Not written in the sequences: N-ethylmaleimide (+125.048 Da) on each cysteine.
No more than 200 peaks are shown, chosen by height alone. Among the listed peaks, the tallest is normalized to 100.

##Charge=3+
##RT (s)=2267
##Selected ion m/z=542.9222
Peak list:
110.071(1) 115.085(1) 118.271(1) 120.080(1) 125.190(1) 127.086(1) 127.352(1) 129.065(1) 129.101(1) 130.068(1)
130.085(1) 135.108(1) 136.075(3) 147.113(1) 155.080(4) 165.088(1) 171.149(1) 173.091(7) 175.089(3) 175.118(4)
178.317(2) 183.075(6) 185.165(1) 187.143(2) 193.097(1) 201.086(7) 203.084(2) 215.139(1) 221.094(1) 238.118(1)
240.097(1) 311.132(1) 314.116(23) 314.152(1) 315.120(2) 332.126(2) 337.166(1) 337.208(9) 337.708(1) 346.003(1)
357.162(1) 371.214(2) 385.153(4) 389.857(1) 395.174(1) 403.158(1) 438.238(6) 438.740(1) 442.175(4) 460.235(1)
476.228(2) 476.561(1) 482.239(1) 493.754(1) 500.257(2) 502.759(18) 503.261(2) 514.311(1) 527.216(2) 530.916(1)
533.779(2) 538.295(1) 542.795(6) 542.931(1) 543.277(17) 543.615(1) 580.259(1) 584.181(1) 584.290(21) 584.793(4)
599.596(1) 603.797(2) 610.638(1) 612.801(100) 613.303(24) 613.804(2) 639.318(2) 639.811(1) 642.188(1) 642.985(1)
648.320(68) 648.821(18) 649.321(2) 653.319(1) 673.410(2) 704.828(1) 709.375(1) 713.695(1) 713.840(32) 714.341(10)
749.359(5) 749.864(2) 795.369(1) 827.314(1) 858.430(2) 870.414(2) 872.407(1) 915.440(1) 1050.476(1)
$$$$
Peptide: EAMAGYESDAASLRR
Confidence in the match: high, 99%
Modified residues: none
Theoretical neutral mass: 1625.7468 Da
Precursor error: -1.2 ppm
Matched intensity: 84%
Bonds covered: 9 of 14
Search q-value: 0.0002
Organism: Rhodotorula toruloides
Precursor neutral mass: 1625.745 Da
Peaks accounted for:
y1: 175.118
y6: 673.410
y6++: 337.208
y8++: 438.238
y9++: 502.759
y10++: 584.290
y11++: 612.801
y12++: 648.320
y13++: 713.840
y13+++: 476.228
y14++: 749.359
b2: 201.086
b3: 332.126
y4-NH3: 514.311
y9-H2O++: 493.754
y11-H2O++: 603.797
y12-H2O++: 639.318
y12-NH3++: 639.811
y13-H2O++: 704.828
b2-H2O: 183.075
b3-H2O: 314.116
b4-H2O: 385.153
b5-H2O: 442.175
a2: 173.091
int AG: 129.065
int AM-CO: 175.089
int AM: 203.084
immonium Y: 136.075
b3-H2O 13C: 315.120
y6++ 13C: 337.708
y8++ 13C: 438.740
y13+++ 13C: 476.561
y9++ 13C: 503.261
y10++ 13C: 584.793
y11++ 13C: 613.303
y11++ 13C2: 613.804
y12++ 13C: 648.821
y12++ 13C2: 649.321
y13++ 13C: 714.341
y14++ 13C: 749.864

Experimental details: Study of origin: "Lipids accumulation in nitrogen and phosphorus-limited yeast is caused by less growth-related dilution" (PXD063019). The study covers Yarrowia lipolytica and Rhodotorula toruloides. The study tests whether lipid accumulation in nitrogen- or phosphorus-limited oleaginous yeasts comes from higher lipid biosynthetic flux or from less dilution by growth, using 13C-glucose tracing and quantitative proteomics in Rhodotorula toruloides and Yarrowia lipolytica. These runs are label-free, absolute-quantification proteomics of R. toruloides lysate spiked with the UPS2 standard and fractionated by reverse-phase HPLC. The sample: strain: IFO0880; material: cells; method: label-free data-dependent acquisition, Orbitrap Fusion Lumos. Digestion was done with trypsin. The peptide ions were fragmented by HCD.